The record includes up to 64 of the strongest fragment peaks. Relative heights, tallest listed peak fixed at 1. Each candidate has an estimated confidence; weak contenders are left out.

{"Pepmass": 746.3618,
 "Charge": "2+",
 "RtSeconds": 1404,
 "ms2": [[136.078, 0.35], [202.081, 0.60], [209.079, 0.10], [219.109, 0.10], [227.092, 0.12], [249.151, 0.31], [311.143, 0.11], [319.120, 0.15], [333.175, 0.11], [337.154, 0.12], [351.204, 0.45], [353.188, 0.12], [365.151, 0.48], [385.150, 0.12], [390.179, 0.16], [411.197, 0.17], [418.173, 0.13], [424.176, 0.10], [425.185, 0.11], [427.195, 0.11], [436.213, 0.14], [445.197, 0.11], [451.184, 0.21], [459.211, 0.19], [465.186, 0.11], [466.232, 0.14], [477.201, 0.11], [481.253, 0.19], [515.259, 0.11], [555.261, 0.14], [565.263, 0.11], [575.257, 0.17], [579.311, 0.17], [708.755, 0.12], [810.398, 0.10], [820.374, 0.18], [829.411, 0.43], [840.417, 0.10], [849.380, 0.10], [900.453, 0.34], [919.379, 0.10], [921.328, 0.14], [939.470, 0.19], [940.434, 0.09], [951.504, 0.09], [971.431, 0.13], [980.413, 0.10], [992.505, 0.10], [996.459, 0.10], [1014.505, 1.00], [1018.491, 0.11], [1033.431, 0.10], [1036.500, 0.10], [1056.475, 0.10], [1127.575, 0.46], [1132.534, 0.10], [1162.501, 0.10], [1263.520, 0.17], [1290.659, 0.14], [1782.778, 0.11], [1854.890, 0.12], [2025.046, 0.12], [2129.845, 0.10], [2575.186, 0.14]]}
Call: SNYINASYIDGFK, 0.99
Modifications: none; Mass error: +3.3 ppm; Share of listed intensity explained: 44%; Bond coverage: 8 of 12; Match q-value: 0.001; Protein: Receptor-type tyrosine-protein phosphatase C (PTPRC, P08575); Residues: 705-717; Organism: Homo sapiens
Marked peaks: y9 at 1014.505 | b2 at 202.081 | b3 at 365.151 | y10 at 1127.575 | y3 at 351.204 | y7 at 829.411 | immonium Y at 136.078 | y8 at 900.453 | y5 at 579.311 | b5-NH3 at 575.257 | y11 at 1290.659 | y4 at 466.232 | a3 at 337.154 | y9-H2O at 996.459

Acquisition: The sample material stems from Homo sapiens. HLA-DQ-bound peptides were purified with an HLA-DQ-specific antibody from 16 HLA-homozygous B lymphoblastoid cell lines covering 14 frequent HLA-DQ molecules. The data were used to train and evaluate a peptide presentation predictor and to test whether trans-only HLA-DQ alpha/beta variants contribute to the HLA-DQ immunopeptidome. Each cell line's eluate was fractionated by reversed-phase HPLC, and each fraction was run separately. Experimental condition: run type: fraction series; strain: IHW09023; material: HLA-homozygous B lymphoblastoid cells; medium: RPMI with 15% fetal bovine serum and sodium pyruvate; extract: HLA-DQ-bound peptides (SPVL3 antibody affinity eluate); fraction: RP-HPLC fraction 22. Protease digestion: not performed. Acquired on TripleTOF 5600.